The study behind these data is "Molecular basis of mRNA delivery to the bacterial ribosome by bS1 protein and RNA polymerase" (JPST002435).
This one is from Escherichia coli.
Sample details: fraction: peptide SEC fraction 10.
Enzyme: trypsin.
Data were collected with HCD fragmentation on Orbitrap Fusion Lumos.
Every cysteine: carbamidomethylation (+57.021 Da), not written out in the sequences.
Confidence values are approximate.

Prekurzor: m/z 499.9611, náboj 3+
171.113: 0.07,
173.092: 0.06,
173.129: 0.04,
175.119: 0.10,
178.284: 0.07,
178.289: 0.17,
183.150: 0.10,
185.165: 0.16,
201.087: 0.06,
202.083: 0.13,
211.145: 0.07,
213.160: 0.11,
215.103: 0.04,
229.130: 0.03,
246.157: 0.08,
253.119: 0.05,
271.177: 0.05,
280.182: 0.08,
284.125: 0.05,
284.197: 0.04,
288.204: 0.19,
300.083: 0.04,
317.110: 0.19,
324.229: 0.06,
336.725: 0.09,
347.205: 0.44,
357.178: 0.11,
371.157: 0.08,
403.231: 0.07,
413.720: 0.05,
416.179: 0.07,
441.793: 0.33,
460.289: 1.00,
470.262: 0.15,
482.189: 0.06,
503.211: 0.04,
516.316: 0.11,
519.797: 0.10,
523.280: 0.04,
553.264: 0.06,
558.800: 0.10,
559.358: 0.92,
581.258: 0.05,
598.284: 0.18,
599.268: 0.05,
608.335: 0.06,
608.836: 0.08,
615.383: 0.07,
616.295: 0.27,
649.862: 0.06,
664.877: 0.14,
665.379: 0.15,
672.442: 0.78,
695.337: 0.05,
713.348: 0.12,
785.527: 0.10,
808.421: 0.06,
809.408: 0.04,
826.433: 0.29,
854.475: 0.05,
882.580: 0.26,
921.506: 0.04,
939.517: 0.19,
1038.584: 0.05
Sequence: SNDVSLPILVLTAR
Estimated probability: 0.99
Mods: none
Chemical formula: C66H116N18O21
Explained intensity: 74%
Bond coverage: 12 of 13
Protein: Transcriptional regulatory protein PhoP (phoP, Q8X738)
Protein positions: 68-81
Taxon: Escherichia coli
Order taken from the database: S1-N2
Fragment assignments: 173.092: int(TA), 175.119: y(1), 183.150: int(LP-CO), 185.165: int(LV-CO), 202.083: b(2), 211.145: int(LP), 213.160: int(LV), 215.103: int(DV), 229.130: y(2)-NH3, 246.157: y(2), 271.177: y(5)-H2O++, 280.182: y(5)++, 300.083: b(3)-NH3, 317.110: b(3), 324.229: int(LPI), 336.725: y(6)++, 347.205: y(3), 416.179: b(4), 441.793: y(8)++, 460.289: y(4), 503.211: b(5), 559.358: y(5), 598.284: b(6)-H2O, 599.268: b(6)-NH3, 616.295: b(6), 672.442: y(6), 695.337: b(7)-H2O, 713.348: b(7), 785.527: y(7), 808.421: b(8)-H2O, 809.408: b(8)-NH3, 826.433: b(8), 882.580: y(8), 921.506: b(9)-H2O, 939.517: b(9), 1038.584: b(10)